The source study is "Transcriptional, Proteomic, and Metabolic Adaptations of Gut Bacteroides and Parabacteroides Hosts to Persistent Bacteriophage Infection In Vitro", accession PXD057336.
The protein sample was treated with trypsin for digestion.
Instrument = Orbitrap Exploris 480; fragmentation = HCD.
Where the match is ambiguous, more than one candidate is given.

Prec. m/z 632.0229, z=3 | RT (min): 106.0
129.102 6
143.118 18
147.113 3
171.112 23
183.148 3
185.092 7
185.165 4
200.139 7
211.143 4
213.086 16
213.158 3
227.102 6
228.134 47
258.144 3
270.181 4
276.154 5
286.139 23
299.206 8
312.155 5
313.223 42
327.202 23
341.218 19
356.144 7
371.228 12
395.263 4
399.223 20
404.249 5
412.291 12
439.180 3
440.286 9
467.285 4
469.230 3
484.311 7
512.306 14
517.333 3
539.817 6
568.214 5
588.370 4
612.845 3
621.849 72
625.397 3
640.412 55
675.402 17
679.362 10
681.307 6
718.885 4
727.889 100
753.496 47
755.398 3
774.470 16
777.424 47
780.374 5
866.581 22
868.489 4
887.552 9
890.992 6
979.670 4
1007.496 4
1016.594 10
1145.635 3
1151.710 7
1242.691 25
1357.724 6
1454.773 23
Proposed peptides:
#1 LGGIVPDPEEIVSALKEK - confident, 99%
PTMs: none | Chemical formula: C85H144N20O28 | Calculated monoisotopic mass: 1893.0459 Da | Error: +0.5 ppm | Measured neutral mass: 1893.047 Da | Order not shown by the fragments: none
Interpreted peaks:
147.11 → y1 +K
276.15 → y2 +E
404.25 → y3 +K
517.33 → y4 +L
588.37 → y5 +A
675.40 → y6 +S
774.47 → y7 +V
887.55 → y8 +I
1016.59 → y9 +E
1145.64 → y10 +E
1242.69 → y11 +P
621.85 → y11++
1357.72 → y12 +D
679.36 → y12++
1454.77 → y13 +P
727.89 → y13++
777.42 → y14++ +V
890.99 → y17++ +GGI
171.11 → b2 +LG
228.13 → b3 +G
341.22 → b4 +I
440.29 → b5 +V
1007.50 → b10
129.10 → y1-H2O
258.14 → y2-H2O
612.85 → y11-H2O++
718.89 → y13-H2O++
143.12 → a2
200.14 → a3
313.22 → a4
412.29 → a5
185.09 → internal PD-CO
185.17 → internal IV-CO
213.09 → internal PD
213.16 → internal IV
227.10 → internal PE
270.18 → internal GIV
312.16 → internal VPD
327.20 → internal GGIV
356.14 → internal PEE
371.23 → internal LKE
439.18 → internal PDPE
469.23 → internal PEEI
681.31 → internal PDPEEI
Probably mixed in: IGDLILPIAAIR [z=2] - b3 286.14, b4 399.22, b5 512.31, y6 640.41, y7 753.50, y8 866.58, y9 979.67, y11 1151.71